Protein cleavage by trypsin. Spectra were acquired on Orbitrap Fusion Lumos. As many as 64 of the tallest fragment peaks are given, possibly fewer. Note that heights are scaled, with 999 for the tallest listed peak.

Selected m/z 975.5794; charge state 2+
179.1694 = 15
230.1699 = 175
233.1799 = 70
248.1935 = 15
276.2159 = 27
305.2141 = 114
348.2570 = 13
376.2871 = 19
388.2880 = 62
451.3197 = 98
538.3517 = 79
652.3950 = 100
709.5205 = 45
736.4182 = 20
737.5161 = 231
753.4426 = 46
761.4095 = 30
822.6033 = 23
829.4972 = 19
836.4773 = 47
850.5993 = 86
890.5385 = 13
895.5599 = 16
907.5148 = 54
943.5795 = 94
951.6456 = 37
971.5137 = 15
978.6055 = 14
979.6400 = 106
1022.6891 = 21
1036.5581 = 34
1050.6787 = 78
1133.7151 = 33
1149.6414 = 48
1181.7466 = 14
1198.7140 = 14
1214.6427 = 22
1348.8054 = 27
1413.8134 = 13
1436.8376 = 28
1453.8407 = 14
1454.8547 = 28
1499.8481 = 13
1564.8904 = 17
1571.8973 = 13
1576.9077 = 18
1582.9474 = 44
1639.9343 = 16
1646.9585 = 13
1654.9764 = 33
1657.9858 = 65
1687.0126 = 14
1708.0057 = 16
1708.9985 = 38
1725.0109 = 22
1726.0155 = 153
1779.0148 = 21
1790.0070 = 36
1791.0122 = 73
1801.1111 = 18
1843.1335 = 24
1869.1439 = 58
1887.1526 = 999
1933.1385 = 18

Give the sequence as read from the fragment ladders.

The neutral mass of the precursor (m/z 975.5794, 2+) is 1949.144 Da.

y ladder, starting at 19.018 for water plus a proton, read from the C-terminus:
y1 451.3197: +432.3019 = K(+304.21)
y2 538.3517: +87.0320 = S
y3 652.3950: +114.0433 = N
y4 753.4426: +101.0476 = T
y6 971.5137: +218.0711 = maybe A + M(+15.99), or M + S; order not shown
Delta (MH+ - last y): 978.64 = a stretch that the mass alone does not identify

Stepping through the b ions from the N-terminus, beginning from a proton (1.007):
b1 737.5161: +736.5088 = K(+304.21) with the terminal +304.21
b2 850.5993: +113.0832 = L/I
b3 979.6400: +129.0407 = E
b4 1050.6787: +71.0387 = A
b ion 1499.8481: +449.1694 = a stretch that the mass alone does not identify
What is left from the last b ion to MH+ less water: 432.29 = K(+304.21)

b 1050.6787 plus y 753.4426 differs from the neutral mass plus two protons by 147.04 = M(+15.99)

[+304.2071]-K[+304.2071]LEAM[+15.9949]TNSK[+304.2071], calculated mass 1949.144 Da, is the peptide that was matched. Caveat: nothing in these steps tells L from I.

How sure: 99%
Identified fragments: y1 +K[+304.2071] = 451.3197, y2 +S = 538.3517, y3 +N = 652.3950, y4 +T = 753.4426, y6 +AM[+15.9949] = 971.5137, b1 +[+304.2071]-K[+304.2071] = 737.5161, b2 +L = 850.5993, b3 +E = 979.6400, b4 +A = 1050.6787, b8 = 1499.8481, y4-NH3 = 736.4182, y5-CH4SO = 836.4773, y6-CH4SO = 907.5148, y7-CH4SO = 1036.5581, y8-CH4SO = 1149.6414, b5-CH4SO = 1133.7151, b7-CH4SO = 1348.8054, a1 = 709.5205, a2 = 822.6033, a3 = 951.6456, a4 = 1022.6891, precursor-CH4SO++ = 943.5795, cleaved tag = 305.2141